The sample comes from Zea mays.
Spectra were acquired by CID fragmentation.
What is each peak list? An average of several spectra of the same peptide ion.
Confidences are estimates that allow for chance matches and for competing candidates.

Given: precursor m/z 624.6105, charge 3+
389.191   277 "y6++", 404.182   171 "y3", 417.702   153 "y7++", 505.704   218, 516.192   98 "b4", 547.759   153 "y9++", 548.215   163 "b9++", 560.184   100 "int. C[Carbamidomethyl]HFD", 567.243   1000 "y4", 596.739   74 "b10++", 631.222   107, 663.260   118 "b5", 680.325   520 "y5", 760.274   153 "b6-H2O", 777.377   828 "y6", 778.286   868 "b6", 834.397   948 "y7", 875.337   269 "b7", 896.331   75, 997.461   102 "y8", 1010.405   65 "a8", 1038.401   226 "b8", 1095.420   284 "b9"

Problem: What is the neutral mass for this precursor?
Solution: Multiplying (m/z − 1.00728) by 3 gives a neutral mass of 1870.810 Da.

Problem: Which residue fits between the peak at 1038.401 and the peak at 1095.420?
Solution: A gap of 57.019 fits glycine (G), residue mass 57.021.

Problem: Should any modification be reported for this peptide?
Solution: Yes. Modification(s): carbamidomethylation on C3.

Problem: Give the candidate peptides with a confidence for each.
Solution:
- FAC[Carbamidomethyl]HFDPYGPIYNDR (prob. 99%)

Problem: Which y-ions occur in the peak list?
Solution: y3, y4, y5, y6, y7, y8 and y9.

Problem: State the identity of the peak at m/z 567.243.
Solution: The ion at m/z 567.243 is y4, corresponding to the last 4 residues (YNDR), charge 1+.

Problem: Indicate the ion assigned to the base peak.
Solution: The annotation at m/z 567.243 is y4, which stands for the last 4 residues (YNDR), charge 1+.